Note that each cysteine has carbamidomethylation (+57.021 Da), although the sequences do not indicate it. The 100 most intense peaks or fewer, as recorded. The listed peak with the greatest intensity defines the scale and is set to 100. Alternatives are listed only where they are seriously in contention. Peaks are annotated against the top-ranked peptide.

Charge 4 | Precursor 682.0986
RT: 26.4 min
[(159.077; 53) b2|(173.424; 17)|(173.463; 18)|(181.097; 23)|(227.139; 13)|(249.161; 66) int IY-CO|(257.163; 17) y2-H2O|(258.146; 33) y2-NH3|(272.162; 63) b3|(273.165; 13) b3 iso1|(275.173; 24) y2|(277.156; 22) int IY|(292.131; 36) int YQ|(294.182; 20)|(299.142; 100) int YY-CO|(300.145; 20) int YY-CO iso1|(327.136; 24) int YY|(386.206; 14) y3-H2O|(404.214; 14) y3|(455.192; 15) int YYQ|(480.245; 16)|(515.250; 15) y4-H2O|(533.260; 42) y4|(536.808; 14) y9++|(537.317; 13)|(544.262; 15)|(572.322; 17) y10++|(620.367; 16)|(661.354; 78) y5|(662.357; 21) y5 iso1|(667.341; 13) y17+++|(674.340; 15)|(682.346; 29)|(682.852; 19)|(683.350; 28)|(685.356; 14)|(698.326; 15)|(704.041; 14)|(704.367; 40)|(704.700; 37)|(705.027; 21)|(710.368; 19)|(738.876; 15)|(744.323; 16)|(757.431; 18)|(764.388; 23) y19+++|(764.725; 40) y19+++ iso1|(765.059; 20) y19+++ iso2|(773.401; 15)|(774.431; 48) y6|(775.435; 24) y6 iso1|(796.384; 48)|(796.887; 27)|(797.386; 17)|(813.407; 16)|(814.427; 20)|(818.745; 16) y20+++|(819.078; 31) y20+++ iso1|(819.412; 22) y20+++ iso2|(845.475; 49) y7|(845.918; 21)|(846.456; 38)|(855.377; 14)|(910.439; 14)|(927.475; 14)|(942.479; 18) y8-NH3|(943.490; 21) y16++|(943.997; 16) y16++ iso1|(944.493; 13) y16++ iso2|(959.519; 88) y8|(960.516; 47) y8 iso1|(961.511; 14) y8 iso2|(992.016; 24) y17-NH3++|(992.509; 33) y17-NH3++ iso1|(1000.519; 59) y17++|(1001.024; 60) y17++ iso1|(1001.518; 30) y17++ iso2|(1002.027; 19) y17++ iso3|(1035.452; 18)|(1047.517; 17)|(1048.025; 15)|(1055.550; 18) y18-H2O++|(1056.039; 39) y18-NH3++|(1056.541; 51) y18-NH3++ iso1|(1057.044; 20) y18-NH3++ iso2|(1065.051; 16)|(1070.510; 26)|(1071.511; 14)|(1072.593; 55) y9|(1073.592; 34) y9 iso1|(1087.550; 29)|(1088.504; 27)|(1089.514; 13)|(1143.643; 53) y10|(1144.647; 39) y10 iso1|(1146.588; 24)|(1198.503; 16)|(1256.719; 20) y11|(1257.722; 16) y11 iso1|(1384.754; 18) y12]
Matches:
1) TGIYYQNEEDKQIALNAIKEEQK	confident
Modified residues: none; Formula: C119H189N31O42; Calculated monoisotopic mass: 2724.3606 Da; Error: +1.7 ppm; Backbone bonds with an ion: 16 of 22; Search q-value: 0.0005; Protein: Multifunctional fusion protein (msrB, D5RDT2); Organism: Fusobacterium nucleatum

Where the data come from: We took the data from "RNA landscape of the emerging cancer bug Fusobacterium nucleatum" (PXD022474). Origin (species): Fusobacterium nucleatum subsp. nucleatum ATCC 23726. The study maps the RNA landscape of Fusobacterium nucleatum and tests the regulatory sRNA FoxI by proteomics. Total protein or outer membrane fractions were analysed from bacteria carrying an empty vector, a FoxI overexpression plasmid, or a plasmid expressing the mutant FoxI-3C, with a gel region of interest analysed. Protease for the digest: trypsin. Instrument: Orbitrap Fusion, HCD.